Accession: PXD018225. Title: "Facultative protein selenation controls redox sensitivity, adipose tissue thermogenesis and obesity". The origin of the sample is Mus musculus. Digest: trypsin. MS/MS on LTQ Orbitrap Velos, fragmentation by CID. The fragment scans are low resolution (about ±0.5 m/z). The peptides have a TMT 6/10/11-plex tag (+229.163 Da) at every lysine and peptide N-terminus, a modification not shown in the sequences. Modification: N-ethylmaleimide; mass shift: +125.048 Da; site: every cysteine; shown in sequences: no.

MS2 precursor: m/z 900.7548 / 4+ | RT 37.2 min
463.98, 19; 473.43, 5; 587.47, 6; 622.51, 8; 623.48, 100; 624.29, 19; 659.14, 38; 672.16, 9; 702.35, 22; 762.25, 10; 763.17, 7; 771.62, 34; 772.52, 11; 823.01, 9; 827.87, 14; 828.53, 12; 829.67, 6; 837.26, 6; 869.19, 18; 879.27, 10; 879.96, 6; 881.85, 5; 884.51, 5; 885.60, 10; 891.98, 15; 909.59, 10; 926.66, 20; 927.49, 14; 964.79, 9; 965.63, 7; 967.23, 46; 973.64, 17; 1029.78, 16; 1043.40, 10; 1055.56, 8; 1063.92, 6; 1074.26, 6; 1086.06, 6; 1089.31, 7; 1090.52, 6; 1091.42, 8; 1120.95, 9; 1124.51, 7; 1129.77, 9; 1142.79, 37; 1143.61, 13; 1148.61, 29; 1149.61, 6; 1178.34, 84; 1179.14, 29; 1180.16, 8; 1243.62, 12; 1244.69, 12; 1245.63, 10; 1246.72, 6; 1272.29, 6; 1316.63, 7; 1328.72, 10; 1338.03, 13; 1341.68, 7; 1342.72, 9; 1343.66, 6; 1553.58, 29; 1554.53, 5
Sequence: TQQDKADAPQIQSSTSLVTSEPVTRPK, probability 99%
PTMs: only the fixed ones; Calculated mass: 3598.9775 Da; Precursor mass error: +3.5 ppm; Bonds covered: 13 of 26; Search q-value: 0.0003
Labelled peaks:
623.48  b7++
1178.34  y20++
967.23  y23+++
659.14  b8++
1142.79  y8 or y19++
771.62  b10++
702.35  b4
926.66  y6
463.98  y6++
973.64  y16++
1029.78  b15++
891.98  b12++
927.49  y6 M+1
827.87  b11++
1338.03  b21++
1243.62  y9
1043.40  b25+++
762.25  y19+++
1328.72  b21-H2O++
909.59  y15++ or y6-NH3
964.79  y16-H2O++
1129.77  b17++
672.16  y10++
1342.72  y10
622.51  y9++
1055.56  y7
1316.63  b8
1343.66  y10 M+1
587.47  b3
473.43  y2